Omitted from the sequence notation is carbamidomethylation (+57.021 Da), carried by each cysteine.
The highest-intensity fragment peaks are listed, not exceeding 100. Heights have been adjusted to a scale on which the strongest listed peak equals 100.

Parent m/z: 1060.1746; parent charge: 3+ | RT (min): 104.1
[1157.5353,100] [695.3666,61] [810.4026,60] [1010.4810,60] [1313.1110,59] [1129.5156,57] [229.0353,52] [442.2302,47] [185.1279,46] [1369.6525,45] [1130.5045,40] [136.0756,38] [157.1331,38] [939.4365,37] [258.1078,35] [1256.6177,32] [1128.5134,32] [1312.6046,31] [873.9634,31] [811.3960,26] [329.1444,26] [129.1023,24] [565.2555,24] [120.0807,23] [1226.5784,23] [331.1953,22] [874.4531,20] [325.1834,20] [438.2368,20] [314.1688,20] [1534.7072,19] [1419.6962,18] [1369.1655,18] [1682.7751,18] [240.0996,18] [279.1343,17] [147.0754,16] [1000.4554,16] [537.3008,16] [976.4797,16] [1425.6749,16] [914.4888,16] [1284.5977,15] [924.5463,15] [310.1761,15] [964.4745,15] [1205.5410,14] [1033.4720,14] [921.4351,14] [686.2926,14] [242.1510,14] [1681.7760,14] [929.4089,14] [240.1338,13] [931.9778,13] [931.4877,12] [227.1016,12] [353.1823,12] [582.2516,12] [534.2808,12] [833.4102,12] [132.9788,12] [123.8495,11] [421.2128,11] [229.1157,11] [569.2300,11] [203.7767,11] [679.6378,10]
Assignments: y2 310.1761 | y3 438.2368 | y4 537.3008 | y6 695.3666 | y7 810.4026 | y8 939.4365 | y9 1010.4810 | y10 1157.5353 | y11 1256.6177 | y12 1419.6962 | y13 1534.7072 | y14 1681.7760 | y21^2 1226.5784 | y23^2 1312.6046 | y24^2 1369.1655 | b2 185.1279 | b3 314.1688 | b4 442.2302 | b13 1369.6525 | y1-H2O 129.1023 | y3-NH3 421.2128 | y8-H2O 921.4351 | b24-NH3^2 1313.1110 | a2 157.1331 | EQ-H2O internal 240.0996 | QL internal 242.1510 | EQ internal 258.1078 | AEQ internal 329.1444 | immonium F 120.0807 | immonium Y 136.0756 | y14 isotope 1682.7751
Peptide: IAEQLGDGDEVIEKFDYVFAEN(deam)GTVQYK
Chance of being right: 99%
Elemental formula: C143H212N32O50
Mass error: -0.3 ppm
Share of listed intensity explained: 59%
Bond coverage: 18 of 27
Species: Homo sapiens
Residues the ladder does not order: I1-A2, G6-D7, G8-E13, G23-T24, Y27-K28

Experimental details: Taxon: Homo sapiens. Conditions of this sample: material: frontal cortex; clinical group: Alzheimer's disease. The digest was prepared with trypsin. MS instrument: Orbitrap Eclipse | fragmentation: HCD.